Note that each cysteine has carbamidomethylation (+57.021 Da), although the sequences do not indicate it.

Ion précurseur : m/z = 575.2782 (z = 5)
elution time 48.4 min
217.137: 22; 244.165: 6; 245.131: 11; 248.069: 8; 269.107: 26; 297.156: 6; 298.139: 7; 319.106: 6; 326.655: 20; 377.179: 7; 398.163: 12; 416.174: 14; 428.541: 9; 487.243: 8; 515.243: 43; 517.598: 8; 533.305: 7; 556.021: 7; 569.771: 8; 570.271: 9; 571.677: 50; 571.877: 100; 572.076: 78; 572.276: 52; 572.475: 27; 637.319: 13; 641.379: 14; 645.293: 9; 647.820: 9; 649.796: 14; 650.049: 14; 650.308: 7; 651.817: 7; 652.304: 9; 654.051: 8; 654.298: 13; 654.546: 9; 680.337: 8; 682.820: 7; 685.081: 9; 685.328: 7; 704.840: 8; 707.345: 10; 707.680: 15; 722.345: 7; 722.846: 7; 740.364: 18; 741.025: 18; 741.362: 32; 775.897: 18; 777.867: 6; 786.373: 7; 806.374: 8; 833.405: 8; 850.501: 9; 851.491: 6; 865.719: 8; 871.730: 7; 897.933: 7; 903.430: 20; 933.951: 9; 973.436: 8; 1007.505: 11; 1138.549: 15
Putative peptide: HMFVHTGEKPHQCSICWRSFSLK
Match probability: 0.90
Other candidates: n/a
Theoretical neutral mass: 2871.3520 Da; Precursor mass error: +0.9 ppm; Cleavages seen: 10 of 22; Protein match: Zinc finger and BTB domain-containing protein 20 (ZBTB20, Q9HC78); Position in protein: 596-618; Taxon: Homo sapiens; Observed mass: 2871.355 Da; Order not fixed by the main ion series: H1-M2, G7-K9, C13-S21, L22-K23
Fragment ions: [(571.877, "precursor-NH3^5"), (572.076, "precursor-NH3^5 M+1"), (572.276, "precursor-NH3^5 M+2"), (571.677, "precursor-H2O^5"), (515.243, "b4"), (741.362, "y18+++ M+1"), (572.475, "precursor-NH3^5 M+3"), (269.107, "b2"), (326.655, "b5++"), (903.430, "y14++"), (741.025, "y18+++"), (707.680, "y17+++ M+1"), (416.174, "b3"), (398.163, "b3-H2O"), (707.345, "y17+++"), (652.304, "b5"), (570.271, "y13+++"), (871.730, "b21+++"), (722.846, "y11++ M+1"), (377.179, "b6++"), (722.345, "y11++"), (786.373, "y12++"), (777.867, "y12-NH3++")]

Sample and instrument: Source organism: Homo sapiens. The peptides result from digestion with trypsin. Fragmentation: HCD.